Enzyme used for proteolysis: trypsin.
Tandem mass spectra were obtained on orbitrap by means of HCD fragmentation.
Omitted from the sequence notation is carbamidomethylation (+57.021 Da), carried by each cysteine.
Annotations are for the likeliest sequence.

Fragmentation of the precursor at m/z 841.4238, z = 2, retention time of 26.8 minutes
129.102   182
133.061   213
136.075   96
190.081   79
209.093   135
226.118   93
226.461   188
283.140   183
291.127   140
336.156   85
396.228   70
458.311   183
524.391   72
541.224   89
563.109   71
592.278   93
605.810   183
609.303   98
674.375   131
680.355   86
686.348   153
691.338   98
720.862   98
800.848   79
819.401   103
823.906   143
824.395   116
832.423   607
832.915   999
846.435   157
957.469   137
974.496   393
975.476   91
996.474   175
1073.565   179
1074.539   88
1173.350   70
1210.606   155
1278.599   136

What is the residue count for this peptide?
The peptide has 15 residues.

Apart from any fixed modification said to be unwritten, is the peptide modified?
No, there is none to report.

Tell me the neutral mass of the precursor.
The value is 1680.833 Da, the product of (m/z − 1.00728) and 2.

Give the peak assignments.
458.311 [y4]; 592.278 [b5-NH3]; 605.810 [y11^2+]; 609.303 [b5]; 691.338 [b6-NH3]; 720.862 [y13^2+]; 819.401 [b7-NH3]; 832.423 [p-H2O^2+]; 832.915 [p-NH3^2+]; 846.435 [y8]; 957.469 [y9-NH3]; 974.496 [y9]; 1073.565 [y10]

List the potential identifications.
{"QLTEHVQGDTDLIGR": "90%"}

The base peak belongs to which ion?
The peak at m/z 832.915 belongs to p-NH3^2+, i.e. the whole peptide after loss of ammonia.

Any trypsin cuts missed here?
The peptide contains none.

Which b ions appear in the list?
b5.

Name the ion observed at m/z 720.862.
For m/z 720.862, the assignment is y13^2+: the last 13 residues (TEHVQGDTDLIGR), charge 2+.